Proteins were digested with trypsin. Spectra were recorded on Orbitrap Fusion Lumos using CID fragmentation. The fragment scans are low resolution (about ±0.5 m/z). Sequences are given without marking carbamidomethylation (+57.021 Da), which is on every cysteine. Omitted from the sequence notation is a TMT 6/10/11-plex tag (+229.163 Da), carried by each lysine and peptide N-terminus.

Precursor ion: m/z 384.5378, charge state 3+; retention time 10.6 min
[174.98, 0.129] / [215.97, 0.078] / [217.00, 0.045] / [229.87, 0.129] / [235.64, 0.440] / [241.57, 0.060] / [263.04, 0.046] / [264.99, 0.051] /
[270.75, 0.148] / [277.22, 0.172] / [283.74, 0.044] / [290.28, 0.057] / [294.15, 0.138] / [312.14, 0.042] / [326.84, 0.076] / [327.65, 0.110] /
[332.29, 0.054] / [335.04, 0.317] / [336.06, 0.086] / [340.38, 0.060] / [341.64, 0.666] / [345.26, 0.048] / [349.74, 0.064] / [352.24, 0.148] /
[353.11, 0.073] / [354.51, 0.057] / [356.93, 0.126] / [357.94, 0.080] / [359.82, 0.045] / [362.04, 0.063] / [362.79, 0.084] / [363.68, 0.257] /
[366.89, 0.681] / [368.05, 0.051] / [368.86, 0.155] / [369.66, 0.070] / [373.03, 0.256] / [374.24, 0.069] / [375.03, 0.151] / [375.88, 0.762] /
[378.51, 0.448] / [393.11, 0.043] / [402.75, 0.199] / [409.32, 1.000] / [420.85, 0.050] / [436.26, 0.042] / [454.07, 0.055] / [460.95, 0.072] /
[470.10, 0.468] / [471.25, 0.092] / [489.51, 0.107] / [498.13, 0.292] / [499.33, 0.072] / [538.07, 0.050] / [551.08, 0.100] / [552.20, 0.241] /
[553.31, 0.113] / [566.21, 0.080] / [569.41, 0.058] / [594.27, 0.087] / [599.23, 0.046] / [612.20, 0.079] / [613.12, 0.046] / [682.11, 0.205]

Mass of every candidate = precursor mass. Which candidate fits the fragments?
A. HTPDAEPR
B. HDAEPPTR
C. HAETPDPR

Answer: B
Number of matched b and y ions: 7 for A, 14 for B and 7 for C.

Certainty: good
Assigned peaks: y1+ at 174.98, y4++ at 235.64, b3++ at 277.22, b4++ at 341.64, y3+ at 373.03, precursor-H2O+++ at 378.51, y7++ at 393.11, a2+ at 454.07, y4+ at 470.10, y4+ M+1 at 471.25, y5+ at 599.23, b4+ at 682.11